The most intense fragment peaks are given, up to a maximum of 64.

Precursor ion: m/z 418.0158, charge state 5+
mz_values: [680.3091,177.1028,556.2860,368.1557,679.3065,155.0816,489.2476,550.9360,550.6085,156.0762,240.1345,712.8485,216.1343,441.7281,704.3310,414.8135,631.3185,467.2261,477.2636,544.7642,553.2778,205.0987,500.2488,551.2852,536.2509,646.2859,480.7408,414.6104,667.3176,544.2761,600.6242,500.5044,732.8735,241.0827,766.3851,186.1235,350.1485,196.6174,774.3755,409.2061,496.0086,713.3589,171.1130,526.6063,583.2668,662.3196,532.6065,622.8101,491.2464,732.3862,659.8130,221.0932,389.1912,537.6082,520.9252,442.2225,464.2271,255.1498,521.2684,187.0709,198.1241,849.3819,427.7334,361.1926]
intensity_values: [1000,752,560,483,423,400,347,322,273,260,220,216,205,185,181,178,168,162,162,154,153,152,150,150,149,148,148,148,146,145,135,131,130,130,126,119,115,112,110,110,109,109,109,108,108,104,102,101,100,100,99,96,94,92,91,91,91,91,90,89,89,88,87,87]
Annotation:
ion	m/z
y7	849.3819
y8 2+	489.2476
y9 2+	553.2778
y11 2+	631.3185
y12 2+	712.8485
y15 3+	556.2860
b2	216.1343
b9 2+	441.7281
b10 2+	491.2464
y2-NH3	187.0709
y8-NH3 2+	480.7408
y9-H2O 2+	544.2761
y9-NH3 2+	544.7642
y11-NH3 2+	622.8101
y12-NH3 2+	704.3310
b2-H2O	198.1241
b3-H2O	255.1498
precursor-NH3 5+	414.6104
precursor-NH3 5+ isotope	414.8135
b9 2+ isotope	442.2225
y12 2+ isotope	713.3589
First choice: SKGFGGKYGVQKDRMDKNA
Chance of being right: 99%
Formula: C89H144N28O28S | Theoretical neutral mass: 2085.0426 Da | Precursor mass error: +0.0 ppm | Matched intensity: 30% | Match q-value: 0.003 | Species: Homo sapiens | Residues the ladder does not order: S1-K2, G3-F4, G5-K7, D13-A19

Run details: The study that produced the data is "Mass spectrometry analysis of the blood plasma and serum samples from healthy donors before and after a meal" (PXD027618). The sample material stems from Homo sapiens. Conditions of this sample: material: blood serum; clinical group: healthy; extract: endogenous peptides (below 10 kDa ultrafiltrate, C18 desalted). No protease was used to prepare these peptides. Measurements were performed with Q Exactive HF as the instrument.